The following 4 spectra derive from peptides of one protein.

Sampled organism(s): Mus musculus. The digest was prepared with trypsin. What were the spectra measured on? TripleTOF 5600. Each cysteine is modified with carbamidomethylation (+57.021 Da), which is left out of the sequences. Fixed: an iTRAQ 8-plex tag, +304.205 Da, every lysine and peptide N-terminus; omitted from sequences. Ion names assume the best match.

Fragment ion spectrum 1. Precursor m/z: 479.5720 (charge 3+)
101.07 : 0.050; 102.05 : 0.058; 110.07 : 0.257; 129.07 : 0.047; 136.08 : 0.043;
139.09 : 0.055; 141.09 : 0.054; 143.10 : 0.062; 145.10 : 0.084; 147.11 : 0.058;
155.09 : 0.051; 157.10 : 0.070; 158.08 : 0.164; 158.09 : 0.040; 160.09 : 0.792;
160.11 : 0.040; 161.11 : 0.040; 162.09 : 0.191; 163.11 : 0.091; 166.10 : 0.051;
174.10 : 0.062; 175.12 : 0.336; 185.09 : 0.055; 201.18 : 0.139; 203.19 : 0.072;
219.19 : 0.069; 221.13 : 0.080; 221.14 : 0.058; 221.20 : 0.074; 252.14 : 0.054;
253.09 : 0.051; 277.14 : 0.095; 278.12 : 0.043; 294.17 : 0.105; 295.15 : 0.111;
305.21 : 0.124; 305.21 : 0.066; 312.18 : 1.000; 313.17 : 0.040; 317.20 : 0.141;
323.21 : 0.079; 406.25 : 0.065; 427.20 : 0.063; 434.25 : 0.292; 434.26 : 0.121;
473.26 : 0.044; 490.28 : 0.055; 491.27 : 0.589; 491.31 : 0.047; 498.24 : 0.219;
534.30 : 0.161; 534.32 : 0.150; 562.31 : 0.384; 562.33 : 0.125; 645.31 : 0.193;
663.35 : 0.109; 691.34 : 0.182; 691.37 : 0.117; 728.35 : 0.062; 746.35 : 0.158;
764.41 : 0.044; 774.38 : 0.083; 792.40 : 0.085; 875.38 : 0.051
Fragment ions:
immonium E 102.05
immonium H 110.07
int. GA 129.07
y1-17 158.09
y1 175.12
int. DH 253.09
y2-17 295.15
intact tag 305.21
y2 312.18
a1 406.25
y3 427.20
b1 434.25
b2-18 473.26
b2 491.27
y4 498.24
a3 534.32
b3 562.31
y5 645.31
a4 663.35
b4 691.37
y6-18 728.35
y6 746.35
b5-18 774.38
b5 792.40
y7 875.38
Shortlist:
  EGAETFADHR (firm)

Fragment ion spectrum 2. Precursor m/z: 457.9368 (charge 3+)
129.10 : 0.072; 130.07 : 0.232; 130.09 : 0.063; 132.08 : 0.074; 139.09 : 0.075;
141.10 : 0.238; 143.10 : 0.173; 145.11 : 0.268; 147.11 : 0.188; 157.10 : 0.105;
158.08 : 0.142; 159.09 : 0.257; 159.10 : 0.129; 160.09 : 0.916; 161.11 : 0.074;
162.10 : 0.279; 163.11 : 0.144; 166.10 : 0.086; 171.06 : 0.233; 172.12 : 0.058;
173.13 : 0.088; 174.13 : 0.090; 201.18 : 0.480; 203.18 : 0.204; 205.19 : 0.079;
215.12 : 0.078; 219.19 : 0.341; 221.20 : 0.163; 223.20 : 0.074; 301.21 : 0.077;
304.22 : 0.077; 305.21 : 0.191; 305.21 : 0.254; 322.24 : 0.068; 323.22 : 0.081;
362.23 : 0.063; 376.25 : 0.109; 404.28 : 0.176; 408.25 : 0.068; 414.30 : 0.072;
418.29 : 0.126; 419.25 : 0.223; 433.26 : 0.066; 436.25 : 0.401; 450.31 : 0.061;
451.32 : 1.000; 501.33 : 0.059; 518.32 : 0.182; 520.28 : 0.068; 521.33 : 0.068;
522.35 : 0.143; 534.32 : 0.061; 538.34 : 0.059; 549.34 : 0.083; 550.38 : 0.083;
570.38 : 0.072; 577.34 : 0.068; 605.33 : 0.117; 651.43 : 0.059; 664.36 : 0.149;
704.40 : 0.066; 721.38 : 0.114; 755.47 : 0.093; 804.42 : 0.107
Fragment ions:
intact tag 305.21
a1 408.25
b1 436.25
y1 451.32
a2 521.33
b2 549.34
y2 550.38
y3 651.43
b3 664.36
b4 721.38
b5-18 804.42
Shortlist:
  MLDGTVK (firm)

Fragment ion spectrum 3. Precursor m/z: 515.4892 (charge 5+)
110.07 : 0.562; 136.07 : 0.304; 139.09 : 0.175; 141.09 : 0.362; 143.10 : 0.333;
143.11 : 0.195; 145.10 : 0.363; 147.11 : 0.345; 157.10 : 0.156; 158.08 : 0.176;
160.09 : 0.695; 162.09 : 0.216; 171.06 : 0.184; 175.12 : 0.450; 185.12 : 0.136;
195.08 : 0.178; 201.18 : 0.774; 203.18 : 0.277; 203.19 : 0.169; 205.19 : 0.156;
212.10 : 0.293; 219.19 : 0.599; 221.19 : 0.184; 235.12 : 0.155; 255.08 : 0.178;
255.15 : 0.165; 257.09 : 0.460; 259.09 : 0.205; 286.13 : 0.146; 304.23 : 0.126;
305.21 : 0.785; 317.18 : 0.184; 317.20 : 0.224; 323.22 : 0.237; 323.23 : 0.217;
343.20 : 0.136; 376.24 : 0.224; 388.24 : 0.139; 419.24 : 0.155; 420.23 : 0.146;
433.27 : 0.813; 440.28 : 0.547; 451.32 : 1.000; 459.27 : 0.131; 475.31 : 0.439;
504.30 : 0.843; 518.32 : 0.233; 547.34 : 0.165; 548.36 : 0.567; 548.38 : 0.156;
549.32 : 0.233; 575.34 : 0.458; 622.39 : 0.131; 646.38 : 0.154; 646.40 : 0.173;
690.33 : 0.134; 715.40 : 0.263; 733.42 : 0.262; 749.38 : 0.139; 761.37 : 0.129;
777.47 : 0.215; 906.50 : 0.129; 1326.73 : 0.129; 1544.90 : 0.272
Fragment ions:
immonium H 110.07
y10^3 419.24
b1 433.27
y1 451.32
b2 504.30
y2 548.36
b3 575.34
b4 646.38
b5-18 715.40
y5 777.47
y11 1326.73
Shortlist:
  QAAASATQTIAAAQHAASAPK (firm)

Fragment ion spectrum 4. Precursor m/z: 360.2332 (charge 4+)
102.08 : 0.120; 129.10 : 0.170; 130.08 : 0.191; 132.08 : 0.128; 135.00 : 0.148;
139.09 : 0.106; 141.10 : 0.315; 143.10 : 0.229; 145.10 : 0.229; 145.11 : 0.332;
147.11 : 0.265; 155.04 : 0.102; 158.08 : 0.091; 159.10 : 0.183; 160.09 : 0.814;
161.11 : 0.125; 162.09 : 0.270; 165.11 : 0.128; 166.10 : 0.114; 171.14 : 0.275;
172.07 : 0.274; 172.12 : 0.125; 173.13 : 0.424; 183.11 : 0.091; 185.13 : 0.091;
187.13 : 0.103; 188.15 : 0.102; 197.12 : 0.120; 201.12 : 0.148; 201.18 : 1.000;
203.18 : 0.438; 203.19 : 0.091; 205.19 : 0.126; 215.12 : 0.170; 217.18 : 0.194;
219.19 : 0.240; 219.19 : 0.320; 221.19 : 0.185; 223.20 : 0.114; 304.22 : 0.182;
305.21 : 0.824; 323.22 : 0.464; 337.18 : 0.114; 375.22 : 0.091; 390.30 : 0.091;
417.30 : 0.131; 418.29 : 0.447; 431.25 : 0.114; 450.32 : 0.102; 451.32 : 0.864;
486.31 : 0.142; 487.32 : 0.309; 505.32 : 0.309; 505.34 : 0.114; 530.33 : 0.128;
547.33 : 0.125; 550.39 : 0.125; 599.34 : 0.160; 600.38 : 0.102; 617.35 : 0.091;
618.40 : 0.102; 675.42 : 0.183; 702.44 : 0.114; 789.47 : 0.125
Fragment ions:
intact tag 305.21
a1 390.30
b1 418.29
y1 451.32
b2-18 487.32
b2 505.32
y2 550.39
b3-18 600.38
b3 618.40
b4 675.42
b5 789.47
Shortlist:
  ISIGNVVK (firm)

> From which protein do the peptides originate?
Talin-1 (Tln1, P26039).